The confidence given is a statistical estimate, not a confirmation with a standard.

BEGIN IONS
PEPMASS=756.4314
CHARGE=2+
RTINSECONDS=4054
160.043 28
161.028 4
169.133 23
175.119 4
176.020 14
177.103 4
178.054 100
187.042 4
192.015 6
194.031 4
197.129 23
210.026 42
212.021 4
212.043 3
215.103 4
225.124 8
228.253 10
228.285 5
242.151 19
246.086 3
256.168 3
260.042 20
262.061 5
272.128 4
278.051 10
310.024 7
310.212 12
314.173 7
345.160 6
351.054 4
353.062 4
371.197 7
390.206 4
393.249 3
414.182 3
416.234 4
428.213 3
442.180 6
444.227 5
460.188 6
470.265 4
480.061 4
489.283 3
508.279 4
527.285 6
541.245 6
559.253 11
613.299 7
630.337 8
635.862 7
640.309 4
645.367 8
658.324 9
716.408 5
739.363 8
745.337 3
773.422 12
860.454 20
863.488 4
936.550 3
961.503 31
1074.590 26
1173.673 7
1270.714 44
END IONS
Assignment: IQPVLTSGAGVVTNR, 99%
Modifications: none
Mass error: +1.0 ppm
Explained intensity: 31%
Bond coverage: 11 of 14
Neutral mass: 1510.848 Da
Residues the ladder does not order: I1-Q2, G10-V11, T13-N14
Fragment ions:
m/z 175.119: y_1
m/z 225.124: b_2-NH3
m/z 242.151: b_2
m/z 256.168: internal GVV
m/z 310.212: internal PVL
m/z 390.206: y_3
m/z 489.283: y_4
m/z 635.862: y_13^2
m/z 645.367: y_6
m/z 716.408: y_7
m/z 773.422: y_8
m/z 860.454: y_9
m/z 961.503: y_10
m/z 1074.590: y_11
m/z 1173.673: y_12
m/z 1270.714: y_13

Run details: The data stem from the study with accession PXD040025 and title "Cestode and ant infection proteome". In terms of species, the sample is from Temnothorax nylanderi. Protease for the digest: trypsin. Fragment spectra were generated by HCD and measured on Q Exactive HF.